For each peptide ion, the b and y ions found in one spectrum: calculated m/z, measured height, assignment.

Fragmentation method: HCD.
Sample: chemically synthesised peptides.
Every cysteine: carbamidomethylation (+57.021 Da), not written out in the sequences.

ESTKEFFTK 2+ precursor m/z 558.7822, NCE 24
pk 147.113 100 y1
pk 217.082 19 b2
pk 248.160 78 y2
pk 395.229 31 y3
pk 446.225 14 b4
pk 450.745 74 y7++
pk 494.261 100 y8++
pk 542.297 44 y4
pk 671.340 71 y5
pk 799.435 47 y6
pk 869.404 41 b7
pk 900.483 53 y7
pk 970.452 65 b8

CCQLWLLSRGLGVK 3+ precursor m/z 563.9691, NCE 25
pk 147.113 14 y1
pk 321.069 29 b2
pk 358.724 4 y7++
pk 415.266 13 y8++
pk 449.127 11 b3
pk 471.808 30 y9++
pk 562.211 12 b4
pk 564.848 68 y10++
pk 621.390 55 y11++
pk 637.810 3 b10++
pk 685.419 100 y12++
pk 716.441 4 y7
pk 722.863 4 b12++
pk 748.291 4 b5
pk 765.435 32 y13++
pk 772.397 4 b13++
pk 829.525 4 y8

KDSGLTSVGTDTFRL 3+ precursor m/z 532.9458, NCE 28
pk 132.102 11 y1
pk 244.129 4 b2
pk 268.663 2 y4++
pk 288.203 3 y2
pk 301.661 3 b6++
pk 326.177 2 y5++
pk 331.161 3 b3
pk 345.177 5 b7++
pk 376.701 6 y6++
pk 388.183 2 b4
pk 394.711 1 b8++
pk 405.211 5 y7++
pk 423.222 5 b9++
pk 435.271 16 y3
pk 454.745 4 y8++
pk 473.746 2 b10++
pk 501.267 19 b5
pk 536.319 35 y4
pk 581.783 2 b12++
pk 602.314 14 b6
pk 651.346 44 y5
pk 689.346 63 b7
pk 733.368 4 b14++
pk 752.394 27 y6
pk 788.415 24 b8
pk 809.415 100 y7
pk 845.436 11 b9
pk 908.484 5 y8
pk 995.516 3 y9
pk 1061.511 2 b11

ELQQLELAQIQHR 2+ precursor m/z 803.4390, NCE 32
pk 175.119 50 y1
pk 312.178 20 y2
pk 371.193 27 b3
pk 440.236 31 y3
pk 499.251 14 b4
pk 553.320 17 y4
pk 612.335 12 b5
pk 681.379 24 y5
pk 752.416 67 y6
pk 865.500 56 y7
pk 994.543 100 y8
pk 1107.627 63 y9
pk 1235.686 44 y10
pk 1363.744 14 y11

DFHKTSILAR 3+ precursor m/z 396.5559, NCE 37
pk 175.119 67 y1
pk 180.124 2 y3++
pk 246.156 52 y2
pk 263.103 1 b2
pk 359.240 100 y3
pk 400.162 18 b3
pk 463.283 3 y8++
pk 472.324 16 y4
pk 528.257 5 b4
pk 559.356 18 y5
pk 629.304 2 b5
pk 660.404 24 y6
pk 716.336 1 b6
pk 788.499 10 y7

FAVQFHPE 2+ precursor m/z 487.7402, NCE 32
pk 219.113 100 b2
pk 245.113 74 y2
pk 318.181 3 b3
pk 378.687 9 y6++
pk 382.172 41 y3
pk 446.240 7 b4
pk 529.241 36 y4
pk 657.299 50 y5
pk 756.367 86 y6
pk 827.420 46 b7

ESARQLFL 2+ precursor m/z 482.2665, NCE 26
pk 217.082 25 b2
pk 288.119 3 b3
pk 338.711 22 y5++
pk 374.229 19 y6++
pk 417.745 6 y7++
pk 676.414 100 y5
pk 747.451 91 y6
pk 834.483 25 y7

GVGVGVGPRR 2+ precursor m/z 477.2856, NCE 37
pk 157.097 50 b2
pk 175.119 100 y1
pk 214.119 75 b3
pk 292.685 10 y5++
pk 313.187 8 b4
pk 321.196 23 y6++
pk 370.208 5 b5
pk 370.730 20 y7++
pk 390.230 3 b9++
pk 399.241 43 y8++
pk 428.273 6 y3
pk 448.775 18 y9++
pk 469.277 15 b6
pk 485.294 39 y4
pk 584.363 12 y5
pk 623.351 19 b8
pk 641.384 62 y6
pk 740.453 5 y7
pk 779.452 17 b9
pk 797.474 68 y8

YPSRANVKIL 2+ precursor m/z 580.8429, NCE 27
pk 132.102 3 y1
pk 245.186 15 y2
pk 261.123 4 b2
pk 373.281 6 y3
pk 394.706 2 b7++
pk 458.754 56 b8++
pk 499.311 5 y9++
pk 515.296 100 b9++
pk 689.337 4 b6
pk 788.405 32 b7
pk 900.562 3 y8
pk 916.500 40 b8
pk 997.615 3 y9

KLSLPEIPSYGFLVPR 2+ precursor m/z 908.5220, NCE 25
pk 175.119 2 y1
pk 242.186 11 b2
pk 272.172 13 y2
pk 329.218 6 b3
pk 371.240 4 y3
pk 442.302 68 b4
pk 484.324 2 y4
pk 539.355 2 b5
pk 668.398 8 b6
pk 687.874 11 y12++
pk 744.417 3 y13++
pk 781.482 44 b7
pk 844.475 2 y15++
pk 851.477 2 y7
pk 938.509 2 y8
pk 1035.562 80 y9
pk 1128.630 1 b10
pk 1148.646 10 y10
pk 1277.689 4 y11
pk 1374.742 100 y12
pk 1445.804 1 b13
pk 1487.826 4 y13
pk 1544.872 5 b14
pk 1574.858 12 y14
pk 1687.942 3 y15

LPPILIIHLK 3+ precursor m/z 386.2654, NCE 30
pk 147.113 14 y1
pk 211.144 67 b2
pk 260.197 15 y2
pk 308.197 9 b3
pk 397.256 34 y3
pk 421.281 27 b4
pk 473.826 38 y8++
pk 510.340 14 y4
pk 522.352 28 y9++
pk 534.365 29 b5
pk 623.424 26 y5
pk 647.449 8 b6
pk 736.508 100 y6
pk 849.592 16 y7

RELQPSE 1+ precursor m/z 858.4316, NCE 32
pk 235.092 19 y2
pk 286.151 37 b2
pk 332.145 100 y3
pk 399.235 47 b3
pk 527.294 83 b4
pk 711.378 31 b6